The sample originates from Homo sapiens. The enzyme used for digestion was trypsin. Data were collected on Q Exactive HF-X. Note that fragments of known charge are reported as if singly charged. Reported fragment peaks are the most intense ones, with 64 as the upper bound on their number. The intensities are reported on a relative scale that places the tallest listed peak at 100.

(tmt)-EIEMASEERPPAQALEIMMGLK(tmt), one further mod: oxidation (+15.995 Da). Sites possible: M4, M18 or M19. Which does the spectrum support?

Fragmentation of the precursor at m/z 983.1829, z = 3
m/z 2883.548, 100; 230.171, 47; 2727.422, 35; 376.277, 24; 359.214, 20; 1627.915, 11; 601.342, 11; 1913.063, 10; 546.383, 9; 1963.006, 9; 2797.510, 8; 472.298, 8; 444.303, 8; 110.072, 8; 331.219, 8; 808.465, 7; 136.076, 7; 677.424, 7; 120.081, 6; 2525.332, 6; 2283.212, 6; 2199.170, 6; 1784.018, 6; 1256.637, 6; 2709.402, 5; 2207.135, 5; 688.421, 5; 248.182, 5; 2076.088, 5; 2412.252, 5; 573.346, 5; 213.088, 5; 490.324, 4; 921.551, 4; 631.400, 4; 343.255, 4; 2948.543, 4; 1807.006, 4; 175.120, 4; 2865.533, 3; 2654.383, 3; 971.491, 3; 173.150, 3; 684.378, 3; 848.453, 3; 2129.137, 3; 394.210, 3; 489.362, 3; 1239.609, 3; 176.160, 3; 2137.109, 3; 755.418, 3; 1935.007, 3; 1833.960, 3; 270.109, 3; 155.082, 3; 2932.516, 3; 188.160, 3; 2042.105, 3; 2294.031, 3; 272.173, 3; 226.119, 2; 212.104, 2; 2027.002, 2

Evidence: y5 at 808.465, y13 at 1627.915 and y15 at 1913.063. Fits M4. Does not fit M18. Ion evidence (y5 at 808.465, y13 at 1627.915 and y15 at 1913.063) fits M4, not M19. The modified residue is M4: (tmt)-EIEM(ox)ASEERPPAQALEIMMGLK(tmt).

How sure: 0.99
Interpreted peaks:
230.171  tag ion
376.277  y1
359.214  b1
1627.915  y13
601.342  b3
1913.063  y15
546.383  y3
1963.006  b16-CH4SO
472.298  b2
444.303  a2
331.219  a1
808.465  y5
677.424  y4
2525.332  y21-CH4SO
2283.212  y19-CH4SO
1784.018  y14
1256.637  b9-CH4SO
2207.135  b18-CH4SO
2076.088  b17-CH4SO
2412.252  y20-CH4SO
573.346  a3
921.551  y6
971.491  b7-CH4SO
684.378  b4-CH4SO
2129.137  y17
394.210  PPAQ internal
489.362  y2
755.418  b5-CH4SO
1833.960  b15-CH4SO
2042.105  y16
2027.002  b16